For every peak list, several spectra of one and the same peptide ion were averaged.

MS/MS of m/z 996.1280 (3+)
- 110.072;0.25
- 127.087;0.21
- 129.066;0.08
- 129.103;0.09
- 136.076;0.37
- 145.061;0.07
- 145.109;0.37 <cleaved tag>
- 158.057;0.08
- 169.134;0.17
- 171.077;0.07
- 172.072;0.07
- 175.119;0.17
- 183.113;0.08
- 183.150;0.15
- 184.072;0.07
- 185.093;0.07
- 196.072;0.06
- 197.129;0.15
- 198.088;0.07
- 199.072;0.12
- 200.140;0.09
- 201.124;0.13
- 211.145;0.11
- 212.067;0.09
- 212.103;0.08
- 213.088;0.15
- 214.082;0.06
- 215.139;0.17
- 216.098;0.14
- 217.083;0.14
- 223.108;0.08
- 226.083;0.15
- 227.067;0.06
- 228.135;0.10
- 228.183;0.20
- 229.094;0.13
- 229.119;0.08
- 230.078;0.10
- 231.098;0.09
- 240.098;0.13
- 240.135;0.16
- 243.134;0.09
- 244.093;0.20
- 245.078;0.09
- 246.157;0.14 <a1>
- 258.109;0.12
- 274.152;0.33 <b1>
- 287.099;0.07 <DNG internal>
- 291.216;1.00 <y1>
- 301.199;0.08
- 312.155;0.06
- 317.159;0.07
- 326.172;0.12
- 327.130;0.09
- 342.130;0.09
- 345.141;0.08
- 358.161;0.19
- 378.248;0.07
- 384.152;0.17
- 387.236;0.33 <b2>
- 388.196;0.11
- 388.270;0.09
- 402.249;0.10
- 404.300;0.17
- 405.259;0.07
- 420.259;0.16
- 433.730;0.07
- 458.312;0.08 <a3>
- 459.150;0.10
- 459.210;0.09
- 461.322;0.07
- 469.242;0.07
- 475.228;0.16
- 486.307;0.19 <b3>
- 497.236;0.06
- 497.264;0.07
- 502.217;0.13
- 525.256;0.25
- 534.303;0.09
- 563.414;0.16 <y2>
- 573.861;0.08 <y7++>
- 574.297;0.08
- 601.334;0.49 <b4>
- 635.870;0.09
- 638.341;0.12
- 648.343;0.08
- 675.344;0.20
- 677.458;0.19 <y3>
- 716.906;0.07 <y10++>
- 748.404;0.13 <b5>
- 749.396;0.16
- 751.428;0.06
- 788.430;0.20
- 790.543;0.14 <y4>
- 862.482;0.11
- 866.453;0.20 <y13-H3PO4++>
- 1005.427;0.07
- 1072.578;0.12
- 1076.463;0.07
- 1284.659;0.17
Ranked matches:
#1 (itraq4)-ELVDFLS(ph)EDS(ph)DNGDENLLNK(itraq4)K(itraq4) | high
PTMs: an iTRAQ 4-plex tag on the N-terminus, phosphorylation on S7, phosphorylation on S10, an iTRAQ 4-plex tag on K20 and an iTRAQ 4-plex tag on K21; Molecular formula: C113[13C]9H198N29[15N]3O50P2; Theoretical neutral mass: 2985.3623 Da

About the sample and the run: Source species: Plasmodium falciparum. Which fragmentation method? HCD.